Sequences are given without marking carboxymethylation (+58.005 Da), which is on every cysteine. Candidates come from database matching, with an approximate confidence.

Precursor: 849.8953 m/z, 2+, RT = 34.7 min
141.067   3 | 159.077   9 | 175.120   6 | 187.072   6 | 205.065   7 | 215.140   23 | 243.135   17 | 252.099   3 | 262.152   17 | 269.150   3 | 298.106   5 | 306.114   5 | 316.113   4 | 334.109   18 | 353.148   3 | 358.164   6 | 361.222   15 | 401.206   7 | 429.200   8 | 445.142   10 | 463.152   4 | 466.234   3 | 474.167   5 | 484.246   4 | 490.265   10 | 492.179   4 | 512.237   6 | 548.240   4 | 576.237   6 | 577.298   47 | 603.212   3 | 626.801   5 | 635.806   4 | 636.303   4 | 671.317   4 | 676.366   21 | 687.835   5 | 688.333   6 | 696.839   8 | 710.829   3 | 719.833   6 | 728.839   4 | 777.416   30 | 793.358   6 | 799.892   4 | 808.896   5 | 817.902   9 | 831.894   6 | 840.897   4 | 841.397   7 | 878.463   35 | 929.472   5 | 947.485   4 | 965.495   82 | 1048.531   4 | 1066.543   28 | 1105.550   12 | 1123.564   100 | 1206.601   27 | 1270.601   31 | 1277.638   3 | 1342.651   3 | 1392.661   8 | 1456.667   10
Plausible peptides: {"LEDAM[Oxidation]GTSTTVSEVSR": "99%"}
Theoretical neutral mass: 1697.7778 Da
Precursor error: -1.0 ppm
Intensity explained: 90%
Bonds covered: 15 of 15
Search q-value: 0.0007
Source protein: Paramyosin (MEDL_24660, A0A8S3RM96)
Position in protein: 76-91
Residues the ladder does not order: none
Matched peaks: 175.120 y1, 262.152 y2, 361.222 y3, 490.265 y4, 577.298 y5, 676.366 y6, 777.416 y7, 878.463 y8, 965.495 y9, 1066.543 y10, 1123.564 y11, 1270.601 y12, 635.806 y12^2, 671.317 y13^2, 1456.667 y14, 728.839 y14^2, 793.358 y15^2, 243.135 b2, 358.164 b3, 429.200 b4, 576.237 b5, 947.485 y9-H2O, 1048.531 y10-H2O, 1105.550 y11-H2O, 1206.601 y12-CH4SO, 626.801 y12-H2O^2, 1277.638 y13-CH4SO, 1392.661 y14-CH4SO, 696.839 y14-CH4SO^2, 719.833 y14-H2O^2, 512.237 b5-CH4SO, 215.140 a2, 401.206 a4, 548.240 a5, 817.902 parent-CH4SO^2, 840.897 parent-H2O^2, 141.067 GT-H2O internal, 159.077 GT internal, 187.072 DA internal, 205.065 M[Oxidation]G internal, 298.106 EDA-H2O internal, 306.114 M[Oxidation]GT internal, 316.113 EDA internal, 334.109 DAM[Oxidation] internal, 463.152 EDAM[Oxidation] internal, 636.303 y12^2 13C, 841.397 parent-H2O^2 13C

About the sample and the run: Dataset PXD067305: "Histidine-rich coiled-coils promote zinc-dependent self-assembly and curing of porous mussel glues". The biological material was derived from Mytilus edulis. Proteins were cut into peptides with trypsin. Acquisition instrument: Orbitrap Fusion.